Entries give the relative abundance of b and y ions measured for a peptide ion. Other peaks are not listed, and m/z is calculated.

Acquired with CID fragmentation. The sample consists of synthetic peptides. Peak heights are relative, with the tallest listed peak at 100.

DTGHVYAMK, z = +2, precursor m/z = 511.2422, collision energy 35
147.113  2 (y1)
217.082  5 (b2)
274.103  1 (b3)
278.153  9 (y2)
306.165  1 (y5(2+))
337.151  1 (b6(2+))
349.190  10 (y3)
374.694  34 (y6(2+))
403.205  58 (y7(2+))
411.162  17 (b4)
438.189  2 (b8(2+))
453.729  100 (y8(2+))
611.322  33 (y5)
673.294  10 (b6)
744.331  15 (b7)
748.381  10 (y6)
805.403  27 (y7)
875.372  27 (b8)

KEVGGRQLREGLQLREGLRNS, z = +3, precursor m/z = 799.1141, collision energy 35
245.143  1 (y4(2+))
258.145  1 (b2)
314.182  1 (b6(2+))
338.175  1 (y6(2+))
357.213  1 (b3)
376.194  1 (y3)
378.212  1 (b7(2+))
414.235  1 (b4)
416.225  1 (y7(2+))
434.754  1 (b8(2+))
471.256  1 (b5)
472.767  1 (y8(2+))
489.278  1 (y4)
512.804  3 (b9(2+))
536.797  1 (y9(2+))
546.299  10 (y5)
577.325  8 (b10(2+))
593.339  1 (y10(2+))
621.849  25 (y11(2+))
627.357  5 (b6)
662.378  4 (b12(2+))
675.342  5 (y6)
686.371  9 (y12(2+))
726.408  47 (b13(2+))
755.416  11 (b7)
764.421  100 (y13(2+))
782.950  10 (b14(2+))
820.963  1 (y14(2+))
831.443  4 (y7)
861.000  22 (b15(2+))
868.500  3 (b8)
925.521  5 (b16(2+))
944.527  3 (y8)
954.032  2 (b17(2+))
963.043  2 (y16(2+))
991.554  2 (y17(2+))
1010.574  2 (b18(2+))
1024.601  16 (b9)
1069.599  3 (y19(2+))
1072.586  1 (y9)
1088.625  1 (b19(2+))
1134.120  1 (y20(2+))
1145.646  1 (b20(2+))
1153.644  3 (b10)
1185.670  1 (y10)
1210.665  1 (b11)
1242.691  2 (y11)
1323.749  1 (b12)
1371.734  1 (y12)
1451.808  1 (b13)

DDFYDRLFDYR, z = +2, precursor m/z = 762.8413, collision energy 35
231.061  1 (b2)
338.182  74 (y2)
357.184  1 (y5(2+))
378.130  1 (b3)
435.235  5 (y6(2+))
453.209  1 (y3)
492.749  1 (y7(2+))
536.740  1 (b8(2+))
541.193  1 (b4)
574.280  1 (y8(2+))
600.278  1 (y4)
647.814  26 (y9(2+))
656.220  1 (b5)
675.786  1 (b10(2+))
705.328  15 (y10(2+))
713.362  1 (y5)
812.321  1 (b6)
869.463  1 (y6)
925.405  1 (b7)
984.490  1 (y7)
1072.473  6 (b8)
1147.553  1 (y8)
1187.500  100 (b9)
1350.564  1 (b10)

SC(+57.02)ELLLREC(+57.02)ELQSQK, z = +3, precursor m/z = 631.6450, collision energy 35
248.070  13 (b2)
275.171  3 (y2)
302.177  1 (y5(2+))
362.203  5 (y3)
366.698  1 (y6(2+))
377.113  11 (b3)
436.737  4 (b7(2+))
446.713  6 (y7(2+))
490.197  14 (b4)
490.262  14 (y4)
501.258  7 (b8(2+))
511.235  2 (y8(2+))
581.273  9 (b9(2+))
589.285  35 (y9(2+))
603.281  33 (b5)
603.346  33 (y5)
645.794  23 (b10(2+))
645.827  23 (y10(2+))
702.336  38 (b11(2+))
702.369  38 (y11(2+))
716.365  4 (b6)
732.389  9 (y6)
758.911  29 (y12(2+))
766.366  8 (b12(2+))
809.882  2 (b13(2+))
823.433  100 (y13(2+))
872.466  3 (b7)
873.911  4 (b14(2+))
892.419  6 (y7)
903.448  2 (y14(2+))
1001.508  2 (b8)
1021.462  6 (y8)
1290.582  1 (b10)
1290.647  1 (y10)

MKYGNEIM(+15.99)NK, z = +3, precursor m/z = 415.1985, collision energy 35
131.081  1 (y2(2+))
147.113  1 (y1)
204.599  1 (y3(2+))
212.107  1 (b3(2+))
240.617  1 (b4(2+))
260.143  5 (b2)
261.141  9 (y4(2+))
261.156  9 (y2)
297.639  2 (b5(2+))
325.663  2 (y5(2+))
362.160  12 (b6(2+))
382.684  2 (y6(2+))
408.191  34 (y3)
411.195  1 (y7(2+))
418.702  1 (b7(2+))
423.206  1 (b3)
480.228  4 (b4)
492.726  26 (y8(2+))
521.275  24 (y4)
549.241  9 (b9(2+))
556.774  100 (y9(2+))
594.270  2 (b5)
650.318  5 (y5)
723.313  6 (b6)
764.361  1 (y6)
821.382  1 (y7)
836.397  1 (b7)
983.432  1 (b8)
984.445  1 (y8)

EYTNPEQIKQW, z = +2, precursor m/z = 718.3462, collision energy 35
205.097  5 (y1)
293.113  6 (b2)
333.156  27 (y2)
394.161  4 (b3)
416.222  2 (y6(2+))
461.251  100 (y3)
464.748  8 (y7(2+))
508.204  10 (b4)
521.769  9 (y8(2+))
572.293  14 (y9(2+))
574.335  38 (y4)
605.257  1 (b5)
616.301  19 (b10(2+))
653.825  15 (y10(2+))
702.393  25 (y5)
734.299  8 (b6)
831.436  6 (y6)
862.358  14 (b7)
928.489  95 (y7)
975.442  46 (b8)
1042.532  15 (y8)
1103.537  21 (b9)
1143.579  11 (y9)
1231.595  23 (b10)
1306.643  3 (y10)